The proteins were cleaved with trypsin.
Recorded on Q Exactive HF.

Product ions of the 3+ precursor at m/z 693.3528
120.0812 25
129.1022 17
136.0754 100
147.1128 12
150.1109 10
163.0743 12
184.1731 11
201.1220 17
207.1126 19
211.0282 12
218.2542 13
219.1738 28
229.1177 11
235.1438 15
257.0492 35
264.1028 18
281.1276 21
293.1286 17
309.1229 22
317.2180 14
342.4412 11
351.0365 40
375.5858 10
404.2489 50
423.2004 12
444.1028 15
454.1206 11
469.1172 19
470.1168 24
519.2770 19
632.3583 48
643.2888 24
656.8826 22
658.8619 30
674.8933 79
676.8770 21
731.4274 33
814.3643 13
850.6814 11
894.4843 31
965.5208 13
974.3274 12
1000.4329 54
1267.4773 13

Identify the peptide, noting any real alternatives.
ADVHGYLEDLAYVLDSGIK
Certainty: 99%

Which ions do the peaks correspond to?
136.08 (Imm-Y), 1000.43 (b(9)), 404.25 (y(4)), 632.36 (y(6)), 731.43 (y(7)), 894.48 (y(8)), 643.29 (b(6)), 519.28 (y(5)), 129.10 (y(1)-H2O), 317.22 (y(3)), 965.52 (y(9)), 423.20 (b(4)), 147.11 (y(1))

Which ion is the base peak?
The ion Imm-Y gives the peak at m/z 136.0754; it corresponds to the immonium ion of tyrosine.

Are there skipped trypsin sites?
There are none.

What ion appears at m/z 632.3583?
That peak, m/z 632.3583, is y(6): the last 6 residues (LDSGIK), charge 1+.

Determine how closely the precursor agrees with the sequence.
A theoretical m/z of 693.3529 puts the error at -0.1 ppm.